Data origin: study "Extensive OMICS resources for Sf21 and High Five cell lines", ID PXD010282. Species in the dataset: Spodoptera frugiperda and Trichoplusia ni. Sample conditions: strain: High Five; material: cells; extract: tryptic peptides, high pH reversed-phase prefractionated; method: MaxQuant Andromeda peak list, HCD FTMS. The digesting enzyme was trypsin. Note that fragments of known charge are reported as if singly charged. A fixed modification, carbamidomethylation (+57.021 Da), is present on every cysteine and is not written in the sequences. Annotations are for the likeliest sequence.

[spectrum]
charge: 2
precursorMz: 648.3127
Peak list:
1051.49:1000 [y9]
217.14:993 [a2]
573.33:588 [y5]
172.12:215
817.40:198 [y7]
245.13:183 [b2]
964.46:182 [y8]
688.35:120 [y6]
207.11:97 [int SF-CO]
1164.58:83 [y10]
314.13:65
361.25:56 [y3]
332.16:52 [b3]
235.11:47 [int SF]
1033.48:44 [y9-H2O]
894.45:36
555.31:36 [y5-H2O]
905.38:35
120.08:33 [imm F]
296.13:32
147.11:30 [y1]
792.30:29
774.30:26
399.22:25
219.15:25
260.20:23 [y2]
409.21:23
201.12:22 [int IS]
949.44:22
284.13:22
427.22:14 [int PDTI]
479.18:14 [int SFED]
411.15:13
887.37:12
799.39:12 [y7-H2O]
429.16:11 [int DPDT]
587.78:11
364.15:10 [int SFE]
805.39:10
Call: MISFEDPDTIK, probability 99%
PTMs: none
Monoisotopic mass: 1294.6115 Da
Precursor error: -0.5 ppm
Explained intensity: 87%
Backbone bonds with an ion: 9 of 10
Protein match: Aminopeptidase (LOC113501529, A0A7E5WDK4)
Position in protein: 750-760
Neutral mass: 1294.611 Da